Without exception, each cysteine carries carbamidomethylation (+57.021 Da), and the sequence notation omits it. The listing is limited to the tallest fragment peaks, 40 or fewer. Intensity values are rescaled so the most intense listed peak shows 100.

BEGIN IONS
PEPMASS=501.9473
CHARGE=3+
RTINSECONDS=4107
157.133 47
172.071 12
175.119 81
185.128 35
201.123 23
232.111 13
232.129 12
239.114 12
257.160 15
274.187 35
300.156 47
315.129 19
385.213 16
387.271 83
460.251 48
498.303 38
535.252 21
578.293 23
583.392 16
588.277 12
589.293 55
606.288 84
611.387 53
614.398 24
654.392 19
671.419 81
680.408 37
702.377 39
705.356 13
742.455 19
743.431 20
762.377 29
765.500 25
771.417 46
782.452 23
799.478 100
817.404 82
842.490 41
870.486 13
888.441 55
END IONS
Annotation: y1 +R (175.12), y2 +V (274.19), y3 +L (387.27), y5 +NI (614.40), y6 +G (671.42), y7 +A (742.46), y8 +G (799.48), b5 (535.25), b6 +A (606.29), b7 +V (705.36), b8 +G (762.38), y2-17 (257.16), y6-17 (654.39), y8-17 (782.45), b6-18 (588.28), a6 (578.29), internal GN (172.07), internal EAV (300.16), internal GGEA (315.13)
Top candidate: KYGGEAVGAGNILVR
How sure: confident, 99%
Not ruled out: n/a
Modifications: none
Formula: C66H110N20O20
Error: -0.3 ppm
Explained intensity: 50%
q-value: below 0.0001
From protein: Large ribosomal subunit protein bL27 (rpmA, Q5LRY1)
Location: 25-39
Organism: Ruegeria pomeroyi
Precursor neutral mass: 1502.820 Da

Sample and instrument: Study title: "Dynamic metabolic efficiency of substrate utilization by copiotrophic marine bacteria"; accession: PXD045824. Species in the dataset: Alteromonas macleodii and Ruegeria pomeroyi DSS-3. Recorded for this sample: strain: DSS-3; material: cells; medium: acetate. Proteolysis: trypsin. The instrument used was Orbitrap Fusion.